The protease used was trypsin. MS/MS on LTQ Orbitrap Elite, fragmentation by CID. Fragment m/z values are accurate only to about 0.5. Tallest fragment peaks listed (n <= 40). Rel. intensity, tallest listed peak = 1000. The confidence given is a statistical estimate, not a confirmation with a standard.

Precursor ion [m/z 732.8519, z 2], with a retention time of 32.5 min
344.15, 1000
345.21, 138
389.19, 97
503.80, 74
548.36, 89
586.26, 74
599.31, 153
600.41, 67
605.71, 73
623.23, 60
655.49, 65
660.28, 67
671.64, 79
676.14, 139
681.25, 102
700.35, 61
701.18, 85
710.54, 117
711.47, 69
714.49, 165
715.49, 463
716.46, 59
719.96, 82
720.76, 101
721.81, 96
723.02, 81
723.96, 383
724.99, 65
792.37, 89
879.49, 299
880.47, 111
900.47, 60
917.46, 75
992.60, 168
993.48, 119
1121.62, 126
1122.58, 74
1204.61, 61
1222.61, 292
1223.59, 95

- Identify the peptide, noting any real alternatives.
  NKTEISEDTWNK
Match probability: 99%

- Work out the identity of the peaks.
  344.15: b3; 723.96: p-H2O^2+; 879.49: y7; 1222.61: y10; 992.60: y8; 676.14: y11^2+; 1121.62: y9; 993.48: y8 M+1; 880.47: y7 M+1; 1223.59: y10 M+1; 792.37: y6; 548.36: y4; 917.46: b8; 1122.58: y9 M+1; 586.26: b5; 655.49: b6-H2O; 900.47: b8-NH3

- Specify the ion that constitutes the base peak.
  m/z 344.15 is identified as b3, representing the first 3 residues (NKT), charge 1+.

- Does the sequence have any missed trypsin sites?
  After K2; 1 in total.

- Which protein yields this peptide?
  SPOR domain-containing protein (KRQ00_003633, A0A9P4DBA7), residues 345 to 356 (shared; other genes: 8).

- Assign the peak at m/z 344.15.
  m/z 344.15: b3, the first 3 residues (NKT), charge 1+.